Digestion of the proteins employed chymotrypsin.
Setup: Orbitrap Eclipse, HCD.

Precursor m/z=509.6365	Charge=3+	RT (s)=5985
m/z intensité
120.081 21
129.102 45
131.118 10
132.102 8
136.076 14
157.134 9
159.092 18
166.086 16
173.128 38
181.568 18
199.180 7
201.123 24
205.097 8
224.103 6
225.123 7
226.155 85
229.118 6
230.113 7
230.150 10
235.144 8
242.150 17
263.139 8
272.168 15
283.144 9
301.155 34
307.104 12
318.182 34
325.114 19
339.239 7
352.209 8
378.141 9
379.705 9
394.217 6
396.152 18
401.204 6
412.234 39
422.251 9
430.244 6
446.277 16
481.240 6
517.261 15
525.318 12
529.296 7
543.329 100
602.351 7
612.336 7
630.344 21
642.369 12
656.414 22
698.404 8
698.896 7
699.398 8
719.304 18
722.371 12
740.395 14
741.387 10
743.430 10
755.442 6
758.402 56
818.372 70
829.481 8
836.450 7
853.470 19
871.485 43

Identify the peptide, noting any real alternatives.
{"IQTKATDILPKWL": 0.99}

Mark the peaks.
y1 132.10 | y2 318.18 | y3 446.28 | y4 543.33 | y4++ 272.17 | y5 656.41 | b2 242.15 | b7 758.40 | b7++ 379.71 | b8 871.49 | b12++ 698.40 | y4-H2O 525.32 | y12-NH3++ 698.90 | b2-NH3 225.12 | b7-H2O 740.40 | b8-H2O 853.47 | int(LPK) 339.24 | int(ATDI) 401.20 | int(PKW) 412.23 | Imm-W 159.09 | y12-NH3++ isotope 699.40

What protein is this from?
Heat shock protein 75 kDa, mitochondrial (TRAP1, Q12931), residues 372 to 384.

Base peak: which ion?
Peak m/z 543.329 -> y4: the last 4 residues (PKWL), charge 1+.

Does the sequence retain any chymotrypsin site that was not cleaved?
Total missed: 1 (after W12).